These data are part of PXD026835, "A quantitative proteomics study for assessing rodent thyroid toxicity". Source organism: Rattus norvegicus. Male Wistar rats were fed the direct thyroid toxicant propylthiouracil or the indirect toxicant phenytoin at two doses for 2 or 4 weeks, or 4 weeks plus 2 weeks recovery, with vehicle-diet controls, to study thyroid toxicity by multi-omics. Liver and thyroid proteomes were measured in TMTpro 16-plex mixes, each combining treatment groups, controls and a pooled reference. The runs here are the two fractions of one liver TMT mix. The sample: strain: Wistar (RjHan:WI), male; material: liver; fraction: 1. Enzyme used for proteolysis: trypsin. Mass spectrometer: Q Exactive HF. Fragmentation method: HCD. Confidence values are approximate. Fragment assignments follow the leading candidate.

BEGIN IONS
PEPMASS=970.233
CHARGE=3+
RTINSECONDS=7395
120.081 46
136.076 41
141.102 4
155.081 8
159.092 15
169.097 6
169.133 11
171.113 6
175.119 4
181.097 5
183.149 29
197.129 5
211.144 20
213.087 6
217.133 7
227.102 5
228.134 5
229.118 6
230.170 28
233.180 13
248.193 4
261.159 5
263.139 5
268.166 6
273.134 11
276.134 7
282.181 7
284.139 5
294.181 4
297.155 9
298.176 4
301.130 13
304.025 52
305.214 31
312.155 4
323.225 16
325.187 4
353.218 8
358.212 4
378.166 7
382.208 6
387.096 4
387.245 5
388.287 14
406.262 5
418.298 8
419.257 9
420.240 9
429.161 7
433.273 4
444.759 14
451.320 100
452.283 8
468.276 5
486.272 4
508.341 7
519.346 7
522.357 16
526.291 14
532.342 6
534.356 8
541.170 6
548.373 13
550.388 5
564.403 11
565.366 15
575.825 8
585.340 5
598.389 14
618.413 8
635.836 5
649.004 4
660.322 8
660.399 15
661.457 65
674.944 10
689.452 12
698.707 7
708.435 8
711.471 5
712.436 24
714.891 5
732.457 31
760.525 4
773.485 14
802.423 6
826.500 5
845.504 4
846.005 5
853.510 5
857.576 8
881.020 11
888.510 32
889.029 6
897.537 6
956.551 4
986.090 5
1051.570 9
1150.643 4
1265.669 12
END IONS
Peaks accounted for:
451.32 → y1 +K[TMTpro]
564.40 → y2 +I
661.46 → y3 +P
760.53 → y4 +V
857.58 → y5 +P
419.26 → b1 +[TMTpro]-N
532.34 → b2 +L
660.40 → b3 +Q
773.49 → b4 +L
888.51 → b5 +D
1051.57 → b6 +Y
1150.64 → b7 +V
1265.67 → b8 +D
294.18 → int PVP
378.17 → int DYV
120.08 → F immonium
136.08 → Y immonium
305.21 → intact tag
First choice: [TMTpro]-NLQLDYVDLFLIHYPVPIK[TMTpro] - 99%
Modifications: a TMTpro tag on the N-terminus and a TMTpro tag on K19
Formula: C128[13C]14H220N26[15N]4O34
Intensity explained: 36%
Backbone bonds with an ion: 13 of 18
Observed mass: 2907.677 Da
Stretches of unproven order: L9-Y14